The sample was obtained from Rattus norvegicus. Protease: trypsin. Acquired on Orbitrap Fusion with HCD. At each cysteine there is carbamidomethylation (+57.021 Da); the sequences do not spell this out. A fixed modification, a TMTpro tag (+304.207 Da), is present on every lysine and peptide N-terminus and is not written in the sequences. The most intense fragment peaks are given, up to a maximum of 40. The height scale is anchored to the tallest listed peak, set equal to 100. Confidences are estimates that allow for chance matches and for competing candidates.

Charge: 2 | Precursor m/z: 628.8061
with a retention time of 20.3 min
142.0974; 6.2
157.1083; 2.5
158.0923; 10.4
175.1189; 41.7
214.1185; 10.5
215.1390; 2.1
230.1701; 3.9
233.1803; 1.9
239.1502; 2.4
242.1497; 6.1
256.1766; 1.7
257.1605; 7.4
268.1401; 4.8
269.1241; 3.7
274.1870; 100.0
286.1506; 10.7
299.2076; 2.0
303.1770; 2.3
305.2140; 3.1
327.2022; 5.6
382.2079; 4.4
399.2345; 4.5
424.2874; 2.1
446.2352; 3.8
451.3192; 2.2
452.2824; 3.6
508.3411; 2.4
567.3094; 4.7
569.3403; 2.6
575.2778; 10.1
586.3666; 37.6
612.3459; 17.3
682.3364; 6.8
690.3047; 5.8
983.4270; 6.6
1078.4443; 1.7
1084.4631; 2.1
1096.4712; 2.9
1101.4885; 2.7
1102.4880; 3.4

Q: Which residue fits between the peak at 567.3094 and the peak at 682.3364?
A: With a residue mass of 115.0269, aspartate (D) matches the gap of 115.0270.

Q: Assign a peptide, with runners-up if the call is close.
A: FDDEGDVR
Assignment confidence: 99%

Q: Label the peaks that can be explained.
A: 274.1870 is y2; 175.1189 is y1; 158.0923 is y1-NH3; 575.2778 is y5; 257.1605 is y2-NH3; 682.3364 is b3; 983.4270 is b6; 690.3047 is y6; 567.3094 is b2; 446.2352 is y4; 452.2824 is b1; 305.2140 is whole tag; 157.1083 is y1-H2O; 424.2874 is a1; 256.1766 is y2-H2O

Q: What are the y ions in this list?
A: y1, y2, y4, y5 and y6.

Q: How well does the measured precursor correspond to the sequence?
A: m/z calculated: 628.8075. Resulting error: -2.3 ppm.

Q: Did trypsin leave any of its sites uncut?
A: Missed sites: 0.